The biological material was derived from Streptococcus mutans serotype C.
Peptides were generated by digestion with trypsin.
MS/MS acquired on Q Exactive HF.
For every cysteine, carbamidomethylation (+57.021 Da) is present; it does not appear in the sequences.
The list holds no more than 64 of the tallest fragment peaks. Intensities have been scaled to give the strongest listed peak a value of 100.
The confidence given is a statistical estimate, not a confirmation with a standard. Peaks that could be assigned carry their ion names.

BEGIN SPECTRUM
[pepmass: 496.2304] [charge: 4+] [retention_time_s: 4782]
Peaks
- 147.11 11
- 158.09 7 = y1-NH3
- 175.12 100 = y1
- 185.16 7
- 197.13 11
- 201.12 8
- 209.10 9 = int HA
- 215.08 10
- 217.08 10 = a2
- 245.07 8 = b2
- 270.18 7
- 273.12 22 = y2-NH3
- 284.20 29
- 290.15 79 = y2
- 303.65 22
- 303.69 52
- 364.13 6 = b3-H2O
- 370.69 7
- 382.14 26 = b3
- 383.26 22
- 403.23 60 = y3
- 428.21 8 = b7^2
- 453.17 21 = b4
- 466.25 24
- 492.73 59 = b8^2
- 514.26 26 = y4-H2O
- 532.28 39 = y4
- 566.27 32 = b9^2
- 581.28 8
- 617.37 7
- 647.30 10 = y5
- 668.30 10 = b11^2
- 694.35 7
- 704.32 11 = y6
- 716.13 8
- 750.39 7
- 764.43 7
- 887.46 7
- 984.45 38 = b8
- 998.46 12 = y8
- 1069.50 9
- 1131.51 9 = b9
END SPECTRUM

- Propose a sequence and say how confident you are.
  #1 DEHAFRVEFFGDEIDR: high

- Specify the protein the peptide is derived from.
  UvrABC system protein B (uvrB, Q8CWX7), residues 213 to 228.

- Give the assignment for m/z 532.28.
  At m/z 532.28 the ion is y4, which denotes the last 4 residues (EIDR), charge 1+.

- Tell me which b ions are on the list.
  b2, b3, b4, b7, b8, b9 and b11.